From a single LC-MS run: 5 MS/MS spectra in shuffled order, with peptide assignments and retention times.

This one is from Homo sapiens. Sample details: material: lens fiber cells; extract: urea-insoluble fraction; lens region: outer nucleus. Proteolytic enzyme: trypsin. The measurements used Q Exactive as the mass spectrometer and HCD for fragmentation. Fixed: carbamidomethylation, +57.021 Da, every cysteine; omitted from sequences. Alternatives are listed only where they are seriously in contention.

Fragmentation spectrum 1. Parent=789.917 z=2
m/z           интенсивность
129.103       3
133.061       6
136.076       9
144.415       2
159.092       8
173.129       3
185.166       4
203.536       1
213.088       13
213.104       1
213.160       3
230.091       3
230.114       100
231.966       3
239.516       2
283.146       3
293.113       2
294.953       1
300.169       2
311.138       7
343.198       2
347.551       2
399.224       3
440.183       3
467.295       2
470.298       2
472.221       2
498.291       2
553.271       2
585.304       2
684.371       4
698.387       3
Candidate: VLEGVWIFYELPN
Probability correct: 99%
Peaks accounted for: 230.11 is y2 | 213.09 is y2-NH3 | 136.08 is Y immonium | 159.09 is W immonium | 311.14 is int FY | 133.06 is y1 | 684.37 is b6 | 185.17 is a2 | 399.22 is b4 | 440.18 is int FYE | 213.16 is b2 | 283.15 is int FY-CO | 300.17 is int WI | 498.29 is b5 | 293.11 is int YE | 470.30 is a5 | 343.20 is y3 | 472.22 is int EGVW
Retention time: 68.6 min

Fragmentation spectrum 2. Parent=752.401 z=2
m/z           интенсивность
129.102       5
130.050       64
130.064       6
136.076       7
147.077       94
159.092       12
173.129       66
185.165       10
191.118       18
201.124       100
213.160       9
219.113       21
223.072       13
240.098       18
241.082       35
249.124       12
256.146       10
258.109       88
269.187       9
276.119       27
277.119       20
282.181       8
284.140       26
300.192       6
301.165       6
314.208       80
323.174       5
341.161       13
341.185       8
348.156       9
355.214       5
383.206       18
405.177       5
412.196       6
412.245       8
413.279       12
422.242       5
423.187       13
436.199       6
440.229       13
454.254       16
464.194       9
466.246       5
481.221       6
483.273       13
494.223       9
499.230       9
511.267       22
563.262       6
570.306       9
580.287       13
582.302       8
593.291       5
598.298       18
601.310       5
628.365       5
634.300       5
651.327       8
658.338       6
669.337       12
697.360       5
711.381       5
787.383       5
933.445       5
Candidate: SIIVSAGPWVAFEQ
Probability correct: 99%
Peaks accounted for: 201.12 is b2 | 147.08 is y1 | 258.11 is y2-H2O | 314.21 is b3 | 173.13 is a2 | 130.05 is y1-NH3 | 276.12 is y2 | 284.14 is int PW | 219.11 is int AF | 277.12 is int FE | 383.21 is int PWV | 191.12 is int AF-CO | 341.16 is int GPW | 440.23 is int GPWV | 423.19 is y3 | 159.09 is W immonium | 413.28 is b4 | 249.12 is int FE-CO | 185.17 is int IV-CO | 256.15 is int PW-CO | 494.22 is y4 | 348.16 is int AFE | 213.16 is int IV | 282.18 is int IVS-H2O | 412.20 is int AGPW | 300.19 is int IVS | 593.29 is y5 | 933.45 is y8 | 601.31 is int PWVAF | 628.37 is b7 | 405.18 is y3-H2O
Retention time: 60.2 min

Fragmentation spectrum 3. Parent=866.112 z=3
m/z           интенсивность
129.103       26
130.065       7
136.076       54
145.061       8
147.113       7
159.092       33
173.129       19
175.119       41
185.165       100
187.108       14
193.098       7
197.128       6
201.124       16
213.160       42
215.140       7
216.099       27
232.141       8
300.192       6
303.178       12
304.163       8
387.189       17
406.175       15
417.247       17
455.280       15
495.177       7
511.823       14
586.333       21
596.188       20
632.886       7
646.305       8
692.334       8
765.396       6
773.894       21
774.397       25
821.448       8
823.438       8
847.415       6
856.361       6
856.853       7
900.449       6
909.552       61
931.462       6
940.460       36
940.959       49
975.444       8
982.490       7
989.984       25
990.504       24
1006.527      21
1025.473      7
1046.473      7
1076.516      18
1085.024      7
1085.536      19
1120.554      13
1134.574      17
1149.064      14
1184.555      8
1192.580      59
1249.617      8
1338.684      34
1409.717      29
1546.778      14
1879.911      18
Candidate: VLSGAW[Trp->Kynurenin]VGFEHAGFQGQQYILER
Probability correct: 90%
Peaks accounted for: 185.17 is a2 | 1192.58 is y21^2 | 136.08 is Y immonium | 940.96 is y16^2 isotope | 213.16 is b2 | 175.12 is y1 | 940.46 is y16^2 | 1338.68 is y11 | 159.09 is W immonium | 1409.72 is y12 | 216.10 is int SGA | 989.98 is y17^2 | 774.40 is y13^2 isotope | 773.89 is y13^2 | 1006.53 is y8 | 173.13 is int LS-CO | 1076.52 is y18-NH3^2 | 1879.91 is y16 | 417.25 is y3 | 201.12 is int LS | 406.18 is int SGAW[Trp->Kynurenin] | 1149.06 is y20^2 | 1546.78 is y13 | 1120.55 is y19^2 | 821.45 is y6 | 145.06 is int SG | 304.16 is y2 | 1085.02 is y18^2 | 1025.47 is b19-NH3^2 | 300.19 is b3 | 931.46 is y16-H2O^2
Retention time: 54.0 min

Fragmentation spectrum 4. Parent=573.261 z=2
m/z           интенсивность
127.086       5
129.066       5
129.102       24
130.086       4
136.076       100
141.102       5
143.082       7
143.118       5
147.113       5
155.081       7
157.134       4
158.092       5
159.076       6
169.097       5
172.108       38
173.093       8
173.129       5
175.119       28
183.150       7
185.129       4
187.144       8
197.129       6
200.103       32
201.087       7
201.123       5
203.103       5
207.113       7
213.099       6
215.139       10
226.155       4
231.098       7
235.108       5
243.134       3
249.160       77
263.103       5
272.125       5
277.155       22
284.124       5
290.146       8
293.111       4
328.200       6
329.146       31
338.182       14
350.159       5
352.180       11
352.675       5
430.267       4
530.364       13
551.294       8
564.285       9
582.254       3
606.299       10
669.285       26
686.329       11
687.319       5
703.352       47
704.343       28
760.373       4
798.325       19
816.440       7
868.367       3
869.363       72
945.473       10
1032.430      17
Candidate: LYAESYERD
Probability correct: 99%
Peaks accounted for: 136.08 is Y immonium | 249.16 is a2 | 869.36 is y7 | 669.29 is y5 | 277.16 is b2 | 798.33 is y6 | 1032.43 is y8 | 290.15 is y2 | 582.25 is y4
Retention time: 30.0 min

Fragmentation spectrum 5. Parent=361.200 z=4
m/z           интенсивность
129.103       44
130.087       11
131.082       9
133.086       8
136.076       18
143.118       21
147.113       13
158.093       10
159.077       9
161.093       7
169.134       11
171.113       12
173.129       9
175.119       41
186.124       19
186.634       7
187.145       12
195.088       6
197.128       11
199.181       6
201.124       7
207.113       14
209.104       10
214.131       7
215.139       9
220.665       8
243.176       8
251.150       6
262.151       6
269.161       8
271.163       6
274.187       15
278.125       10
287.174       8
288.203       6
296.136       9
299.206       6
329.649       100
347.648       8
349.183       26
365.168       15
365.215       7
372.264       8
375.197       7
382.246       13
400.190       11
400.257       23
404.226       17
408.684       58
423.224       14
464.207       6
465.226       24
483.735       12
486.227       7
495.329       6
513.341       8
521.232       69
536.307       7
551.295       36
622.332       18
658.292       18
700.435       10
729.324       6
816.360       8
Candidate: GKTILISAHGN[Deamidated]SSR
Probability correct: 98%
Peaks accounted for: 329.65 is y6^2 | 521.23 is y5 | 408.68 is y8^2 | 175.12 is y1 | 349.18 is y3 | 465.23 is y9^2 | 400.26 is b4 | 186.12 is b2 | 658.29 is y6 | 365.17 is y7^2 | 423.22 is b13^3 | 382.25 is b4-H2O | 187.15 is int TI-CO | 197.13 is int TI-H2O | 209.10 is int AH | 278.13 is int SAH-H2O | 158.09 is y1-NH3 | 131.08 is int SA-CO | 215.14 is int TI | 173.13 is int IS-CO | 159.08 is int SA | 296.14 is int SAH | 513.34 is b5 | 269.16 is b3-H2O | 816.36 is y8 | 287.17 is b3 | 201.12 is int IS | 464.21 is y4 | 729.32 is y7 | 495.33 is b5-H2O | 262.15 is y2 | 195.09 is int HG
Retention time: 27.6 min